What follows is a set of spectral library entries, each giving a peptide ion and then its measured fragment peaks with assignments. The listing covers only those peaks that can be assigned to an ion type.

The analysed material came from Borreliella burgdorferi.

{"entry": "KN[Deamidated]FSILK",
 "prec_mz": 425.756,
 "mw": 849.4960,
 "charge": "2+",
 "peakList": [[129.102,100,"y1-H2O+"],[86.097,88,"imm. L/I"],[84.081,83,"imm. K-NH3"],[147.113,61,"y1+"],[130.086,50,"y1-NH3+"],[260.197,19,"y2+"],[591.313,18,"b5+"],[60.045,16,"imm. S"],[478.231,9,"b4+"],[460.217,8,"b4-H2O+"],[373.284,5,"y3+"],[244.128,4,"b2+"]]}
Confidence: secure